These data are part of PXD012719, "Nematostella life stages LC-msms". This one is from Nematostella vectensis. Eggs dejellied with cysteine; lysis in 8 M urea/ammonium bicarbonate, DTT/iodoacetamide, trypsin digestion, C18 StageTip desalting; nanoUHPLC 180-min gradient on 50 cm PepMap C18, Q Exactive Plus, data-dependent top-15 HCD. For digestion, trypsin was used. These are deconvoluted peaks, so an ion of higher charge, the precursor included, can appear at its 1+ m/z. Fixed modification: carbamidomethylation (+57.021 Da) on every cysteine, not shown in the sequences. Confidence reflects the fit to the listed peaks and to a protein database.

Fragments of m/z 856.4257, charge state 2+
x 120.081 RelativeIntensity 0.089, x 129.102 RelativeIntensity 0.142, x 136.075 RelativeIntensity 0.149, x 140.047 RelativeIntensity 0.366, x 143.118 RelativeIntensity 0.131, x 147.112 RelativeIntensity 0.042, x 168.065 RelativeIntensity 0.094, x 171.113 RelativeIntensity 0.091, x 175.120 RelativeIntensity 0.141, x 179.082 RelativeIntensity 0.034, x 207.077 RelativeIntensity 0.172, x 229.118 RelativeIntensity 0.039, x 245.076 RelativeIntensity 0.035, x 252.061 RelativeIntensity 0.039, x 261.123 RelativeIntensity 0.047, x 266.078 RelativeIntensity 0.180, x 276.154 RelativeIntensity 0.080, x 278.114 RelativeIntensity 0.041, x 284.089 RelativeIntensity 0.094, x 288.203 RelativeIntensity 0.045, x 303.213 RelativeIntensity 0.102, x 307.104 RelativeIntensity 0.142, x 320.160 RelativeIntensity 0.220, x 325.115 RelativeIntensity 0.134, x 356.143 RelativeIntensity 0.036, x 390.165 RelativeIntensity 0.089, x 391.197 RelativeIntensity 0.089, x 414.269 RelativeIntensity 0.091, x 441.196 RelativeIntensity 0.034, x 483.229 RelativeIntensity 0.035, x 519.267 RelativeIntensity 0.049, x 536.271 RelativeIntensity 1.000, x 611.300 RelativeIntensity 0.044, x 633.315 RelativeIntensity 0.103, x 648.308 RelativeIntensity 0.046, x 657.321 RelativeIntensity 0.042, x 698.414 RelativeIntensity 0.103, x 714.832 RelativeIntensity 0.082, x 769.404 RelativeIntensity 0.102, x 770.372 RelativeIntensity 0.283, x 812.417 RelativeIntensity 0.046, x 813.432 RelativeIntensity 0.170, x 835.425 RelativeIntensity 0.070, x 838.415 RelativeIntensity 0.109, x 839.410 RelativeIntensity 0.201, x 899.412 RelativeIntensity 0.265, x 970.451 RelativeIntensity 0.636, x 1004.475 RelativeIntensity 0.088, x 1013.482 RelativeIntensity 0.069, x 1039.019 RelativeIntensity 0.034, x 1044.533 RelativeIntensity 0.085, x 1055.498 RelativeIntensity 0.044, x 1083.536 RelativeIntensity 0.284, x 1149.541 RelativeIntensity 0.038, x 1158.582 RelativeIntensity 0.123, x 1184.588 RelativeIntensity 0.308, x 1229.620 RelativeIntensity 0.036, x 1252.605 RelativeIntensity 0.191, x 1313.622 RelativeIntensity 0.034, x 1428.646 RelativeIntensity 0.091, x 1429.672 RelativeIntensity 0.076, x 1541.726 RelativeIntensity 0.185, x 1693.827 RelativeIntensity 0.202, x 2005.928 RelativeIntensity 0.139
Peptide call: GLLDETIAEHNAAMAR (prob. 0.99)
Calculated monoisotopic mass: 1710.8359 Da; Precursor mass error: +0.5 ppm; Backbone bonds with an ion: 11 of 15; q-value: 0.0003; From protein: Tudor domain-containing protein (NEMVEDRAFT_v1g214512, A7SMF2); Location: 213-228; Organism: Nematostella vectensis; Precursor neutral mass: 1710.837 Da
Marked peaks:
970.451  y9
1184.588  y11
1083.536  y10
770.372  y7
899.412  y8
1541.726  y14
813.432  b8
175.120  y1
143.118  a2
633.315  y6
171.113  b2
1428.646  y13
714.832  y13++
519.267  y5
648.308  y12-H2O++
611.300  b6-H2O
657.321  y12++
1313.622  y12